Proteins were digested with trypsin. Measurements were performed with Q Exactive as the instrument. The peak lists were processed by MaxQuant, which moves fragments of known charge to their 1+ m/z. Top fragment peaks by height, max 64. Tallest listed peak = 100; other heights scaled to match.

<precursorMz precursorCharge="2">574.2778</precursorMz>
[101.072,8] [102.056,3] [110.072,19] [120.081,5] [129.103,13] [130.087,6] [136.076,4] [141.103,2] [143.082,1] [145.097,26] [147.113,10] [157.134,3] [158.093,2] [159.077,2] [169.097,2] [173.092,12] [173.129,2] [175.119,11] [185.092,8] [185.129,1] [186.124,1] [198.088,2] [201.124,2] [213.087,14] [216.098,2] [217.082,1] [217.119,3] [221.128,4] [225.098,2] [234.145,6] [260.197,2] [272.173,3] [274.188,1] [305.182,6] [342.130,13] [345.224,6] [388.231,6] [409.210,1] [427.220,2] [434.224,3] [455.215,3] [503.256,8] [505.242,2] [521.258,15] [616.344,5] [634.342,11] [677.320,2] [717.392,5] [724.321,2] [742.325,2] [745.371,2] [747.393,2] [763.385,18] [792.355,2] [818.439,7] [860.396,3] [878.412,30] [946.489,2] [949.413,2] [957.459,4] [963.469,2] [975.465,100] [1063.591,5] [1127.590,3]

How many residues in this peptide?
It has 11 residues.

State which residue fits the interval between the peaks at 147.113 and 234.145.
gap=87.032; residue=serine (S); residue mass=87.032

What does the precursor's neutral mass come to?
1146.541 Da, from (m/z − 1.00728) × 2.

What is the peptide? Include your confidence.
- TAPDEISEASK [confident, 99%]

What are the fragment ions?
* 975.47 = y9
* 878.41 = y8
* 145.10 = a2
* 763.39 = y7
* 521.26 = y5
* 213.09 = internal-PD
* 129.10 = y1-H2O
* 342.13 = internal-PDE
* 173.09 = b2
* 634.34 = y6
* 147.11 = y1
* 185.09 = internal-PD-CO
* 130.09 = y1-NH3
* 234.15 = y2
* 305.18 = y3
* 957.46 = y9-H2O
* 217.12 = y2-NH3
* 455.22 = internal-PDEI
* 102.06 = Imm-E
* 434.22 = y4
* 860.40 = y8-H2O
* 173.13 = internal-IS-CO
* 169.10 = internal-AP
* 201.12 = internal-IS
* 141.10 = internal-AP-CO
* 159.08 = internal-AS
* 745.37 = y7-H2O
* 217.08 = internal-SE

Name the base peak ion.
m/z 975.465 corresponds to y9, i.e. the last 9 residues (PDEISEASK), charge 1+.

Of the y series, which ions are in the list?
y1, y2, y3, y4, y5, y6, y7, y8 and y9.